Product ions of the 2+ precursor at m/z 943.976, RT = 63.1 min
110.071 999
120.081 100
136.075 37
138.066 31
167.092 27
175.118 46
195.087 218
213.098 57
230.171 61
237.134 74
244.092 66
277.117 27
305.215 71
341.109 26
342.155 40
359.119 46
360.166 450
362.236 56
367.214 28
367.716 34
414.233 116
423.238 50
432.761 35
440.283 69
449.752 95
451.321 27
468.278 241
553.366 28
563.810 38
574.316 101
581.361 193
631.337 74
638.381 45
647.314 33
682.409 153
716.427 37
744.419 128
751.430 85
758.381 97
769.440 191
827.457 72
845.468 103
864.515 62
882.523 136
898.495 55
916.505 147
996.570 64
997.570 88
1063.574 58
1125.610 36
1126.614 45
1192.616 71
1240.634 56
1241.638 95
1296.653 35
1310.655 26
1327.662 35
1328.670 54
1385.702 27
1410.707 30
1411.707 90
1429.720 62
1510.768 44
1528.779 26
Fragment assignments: y3 at 360.166; y6 at 647.314; b1 at 468.278; b2 at 581.361; b3 at 682.409; b4 at 769.440; b5 at 882.523; b6 at 996.570; b7 at 1125.610; b8 at 1240.634; b9 at 1327.662; y3-H2O at 342.155; b4-H2O at 751.430; b5-H2O at 864.515; b10-H2O at 1410.707; b11-NH3 at 1510.768; a1 at 440.283; a2 at 553.366; HG-CO internal at 167.092; HG internal at 195.087; VH internal at 237.134; NE internal at 244.092; NED-H2O internal at 341.109; NED internal at 359.119; imm. H at 110.071; imm. F at 120.081; imm. Y at 136.075; intact tag at 305.215; b7 M+1 at 1126.614; b9 M+1 at 1328.670
Likeliest peptide: [TMTpro]-YITSLNEDSTVHGF, almost certain
Modifications: a TMTpro tag on the N-terminus
Elemental formula: C78[13C]7H128N18[15N]2O28
Calculated mass: 1885.9382 Da
Explained intensity: 63%
Bonds covered: 10 of 13
From protein: C-1-tetrahydrofolate synthase, cytoplasmic (MTHFD1, P11586)
Location: 84-97
Taxon: Homo sapiens
Precursor neutral mass: 1885.937 Da
Peptide ends: one end was not made by the enzyme

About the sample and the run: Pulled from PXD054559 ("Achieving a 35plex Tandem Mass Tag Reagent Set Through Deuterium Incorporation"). The sample was sourced from Homo sapiens. Experimental condition: material: cells. Proteins were digested with trypsin. Tandem mass spectra were obtained by HCD.